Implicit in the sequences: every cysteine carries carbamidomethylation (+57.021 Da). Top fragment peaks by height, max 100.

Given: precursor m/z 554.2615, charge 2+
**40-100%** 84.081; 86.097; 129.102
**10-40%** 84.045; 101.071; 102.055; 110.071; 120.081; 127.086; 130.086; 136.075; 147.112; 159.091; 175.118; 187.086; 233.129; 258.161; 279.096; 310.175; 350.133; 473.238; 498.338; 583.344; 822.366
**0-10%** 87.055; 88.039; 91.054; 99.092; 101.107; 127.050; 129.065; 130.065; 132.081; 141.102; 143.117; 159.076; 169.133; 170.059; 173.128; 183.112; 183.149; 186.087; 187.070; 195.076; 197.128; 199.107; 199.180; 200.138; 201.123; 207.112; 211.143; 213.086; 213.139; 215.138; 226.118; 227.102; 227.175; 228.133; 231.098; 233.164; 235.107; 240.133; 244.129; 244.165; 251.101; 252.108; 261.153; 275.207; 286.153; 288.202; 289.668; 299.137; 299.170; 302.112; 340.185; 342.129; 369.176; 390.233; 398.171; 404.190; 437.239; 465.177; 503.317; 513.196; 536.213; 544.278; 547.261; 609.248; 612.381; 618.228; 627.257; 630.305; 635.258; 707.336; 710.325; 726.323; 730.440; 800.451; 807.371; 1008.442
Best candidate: VWDYAYYK (confidence 99%)
Precursor error: +1.0 ppm
Explained intensity: 30%
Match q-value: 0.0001
Organism: Mytilus edulis
Precursor neutral mass: 1106.508 Da
Order taken from the database: none
Peak labels:
immonium K-NH3	84.08
immonium D	88.04
immonium K	101.11
y1-H2O	129.10
y1-NH3	130.09
immonium Y	136.08
y1	147.11
immonium W	159.09
a2	258.16
b2	286.15
y2	310.18
y3	473.24
y4	544.28
y5	707.34
y6	822.37
y7	1008.44

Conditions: The sample analysed here came from Mytilus edulis. The sample: material: digestive gland mitochondria; extract: phosphoprotein enrichment; treatment: normoxic control. Protein digestion was performed with trypsin. Spectra were acquired on Q Exactive.